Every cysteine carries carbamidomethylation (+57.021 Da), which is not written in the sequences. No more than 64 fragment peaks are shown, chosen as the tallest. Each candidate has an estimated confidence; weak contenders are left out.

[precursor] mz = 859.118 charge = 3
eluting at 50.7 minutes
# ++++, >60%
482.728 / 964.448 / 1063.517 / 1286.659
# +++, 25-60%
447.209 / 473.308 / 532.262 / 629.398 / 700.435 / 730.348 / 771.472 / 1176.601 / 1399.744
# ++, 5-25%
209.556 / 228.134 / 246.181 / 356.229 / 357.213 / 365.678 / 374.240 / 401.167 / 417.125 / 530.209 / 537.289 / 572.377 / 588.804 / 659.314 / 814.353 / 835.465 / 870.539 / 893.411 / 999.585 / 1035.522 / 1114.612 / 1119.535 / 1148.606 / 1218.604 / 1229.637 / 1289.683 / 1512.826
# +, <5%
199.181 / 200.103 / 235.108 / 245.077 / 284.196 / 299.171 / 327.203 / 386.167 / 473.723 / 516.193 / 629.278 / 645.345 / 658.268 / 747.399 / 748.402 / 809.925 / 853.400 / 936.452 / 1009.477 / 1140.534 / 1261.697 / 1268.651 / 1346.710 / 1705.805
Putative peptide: RADTSGAAYAVIIGDDEVAAGVVQVK
Confidence in the match: 99%
Chemical formula: C111H183N31O39 | Matched intensity: 90% | Backbone bonds with an ion: 18 of 25 | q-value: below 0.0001 | Organism: Cupriavidus necator | Measured neutral mass: 2574.332 Da | Residues the ladder does not order: R1-A7, V25-K26
Assignments:
228.13 → int(VQ)
235.11 → int(AY)
245.08 → int(DE)
246.18 → y2
284.20 → int(AVI)
299.17 → int(VAAG)
327.20 → int(VVQ)
356.23 → y3-H2O
357.21 → y3-NH3
365.68 → b8++
374.24 → y3
401.17 → int(IGDD)
417.13 → int(GDDE)
447.21 → b9++
473.31 → y4
473.72 → b10-H2O++
482.73 → b10++
532.26 → b11++
572.38 → y5
588.80 → b12++
629.40 → y6
645.35 → b13++
659.31 → b7
700.44 → y7
730.35 → b8
748.40 → y15-NH3++
771.47 → y8
853.40 → b17++
870.54 → y9
893.41 → b9
936.45 → a10
964.45 → b10
999.59 → y10
1035.52 → a11
1063.52 → b11
1114.61 → y11
1148.61 → a12
1176.60 → b12
1229.64 → y12
1261.70 → a13
1268.65 → y13-H2O
1286.66 → y13
1289.68 → b13
1346.71 → b14
1399.74 → y14
1512.83 → y15
1705.81 → b17
Apparently also in the isolation window: AAGADIVGMEDLAEQVK, charge 2, m/z 858.93; its peaks: b3 200.10, b5 386.17, y10 1119.54, y11 1218.60

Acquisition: The origin of the sample is Cupriavidus necator H16. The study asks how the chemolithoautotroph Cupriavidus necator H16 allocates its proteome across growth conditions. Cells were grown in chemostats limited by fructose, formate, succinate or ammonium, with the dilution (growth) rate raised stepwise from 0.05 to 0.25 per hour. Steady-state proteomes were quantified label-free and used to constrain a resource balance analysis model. Recorded for this sample: strain: H16 (DSM 428); genome: GCA_000009285.2; material: whole cells; setting: chemostat steady state; medium: minimal medium, ammonium limitation (fructose carbon source); dilution rate: 0.20 per hour. Digestion of the proteins employed trypsin. The instrument in this experiment was Q Exactive HF; ions were fragmented by HCD.